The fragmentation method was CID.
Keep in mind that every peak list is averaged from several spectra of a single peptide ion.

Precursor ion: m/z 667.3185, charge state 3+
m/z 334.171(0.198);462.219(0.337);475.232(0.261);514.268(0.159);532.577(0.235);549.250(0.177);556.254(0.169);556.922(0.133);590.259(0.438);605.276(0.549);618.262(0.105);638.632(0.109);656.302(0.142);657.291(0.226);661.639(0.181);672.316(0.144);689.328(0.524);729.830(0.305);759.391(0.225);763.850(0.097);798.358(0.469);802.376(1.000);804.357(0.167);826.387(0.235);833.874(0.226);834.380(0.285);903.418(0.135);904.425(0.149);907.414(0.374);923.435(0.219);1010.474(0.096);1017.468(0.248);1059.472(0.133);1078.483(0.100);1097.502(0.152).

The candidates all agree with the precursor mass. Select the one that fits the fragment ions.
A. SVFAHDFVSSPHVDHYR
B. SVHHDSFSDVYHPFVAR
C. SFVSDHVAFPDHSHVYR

A, sequence SVFAHDFVSSPHVDHYR. Matched fragment ions of the b and y series: 19 for A, 2 for B and 3 for C.

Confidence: near certain
Peak identities: 605.276 y15^3+, 689.328 y5, 798.358 y13^2+, 590.259 y4, 907.414 y15^2+, 462.219 y7^2+, 729.830 y12^2+, 834.380 y14^2+ isotope, 475.232 y3, 826.387 y6, 657.291 b6, 833.874 y14^2+, 923.435 y7, 334.171 b3, 661.639 precursor-NH3^3+, 549.250 y9^2+, 556.254 y14^3+, 804.357 b7, 1097.502 y9, 904.425 b8 isotope, 672.316 y11^2+, 656.302 b12^2+, 903.418 b8, 1059.472 b10-H2O, 1010.474 y8